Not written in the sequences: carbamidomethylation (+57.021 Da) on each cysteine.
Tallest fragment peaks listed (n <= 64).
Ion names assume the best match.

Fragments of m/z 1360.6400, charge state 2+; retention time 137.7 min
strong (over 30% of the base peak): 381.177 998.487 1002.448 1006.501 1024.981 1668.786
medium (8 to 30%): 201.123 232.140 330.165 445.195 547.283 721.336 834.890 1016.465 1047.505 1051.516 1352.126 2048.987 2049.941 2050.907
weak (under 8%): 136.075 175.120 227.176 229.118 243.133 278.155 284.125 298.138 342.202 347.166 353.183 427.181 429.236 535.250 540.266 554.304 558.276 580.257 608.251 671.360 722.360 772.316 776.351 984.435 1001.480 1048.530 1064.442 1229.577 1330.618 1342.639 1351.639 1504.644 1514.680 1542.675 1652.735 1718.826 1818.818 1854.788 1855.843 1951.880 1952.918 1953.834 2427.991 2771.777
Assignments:
ion	m/z
y1	175.12
y2	232.14
y3	347.17
y5	547.28
y7	776.35
y9	1002.45
y11	1229.58
y12	1330.62
y16	1668.79
y16 2+	834.89
y19	1951.88
y20 2+	1024.98
b2	227.18
b3	342.20
b4	429.24
b6	671.36
b10	1051.52
y9-H2O	984.44
y20-NH3 2+	1016.47
prec-NH3 2+	1351.64
int SL	201.12
int LD	229.12
int LE	243.13
int PGE	284.13
int SLE	330.17
int EPPG	381.18
int DSLE	445.20
int PPGEPG	535.25
Best candidate: LLDSLEPPGEPGPSTNIPENDTVDGR selected as M+1 (fairly high, 90%)
Elemental formula: C115H183N31O45; From protein: Protein TFG (TFG, Q92734); Protein positions: 119-144; Measured neutral mass: 2719.265 Da (M+1 peak); Order not fixed by the main ion series: L5-E6, P8-E10, P11-S14, N16-I17, P18-E19, N20-D21, T22-V23

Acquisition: This one is from Homo sapiens. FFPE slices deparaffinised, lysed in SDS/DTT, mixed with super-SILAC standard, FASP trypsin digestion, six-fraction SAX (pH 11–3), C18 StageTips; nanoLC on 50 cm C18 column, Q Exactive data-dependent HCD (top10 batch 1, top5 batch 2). Experimental condition: material: formalin-fixed paraffin-embedded tumor tissue; clinical group: diffuse large B-cell lymphoma; mixed: patient tumor and super-SILAC cell line standard; extract: tryptic peptides, strong anion exchange fractionation. Digestion: trypsin. Peptides were fragmented with HCD.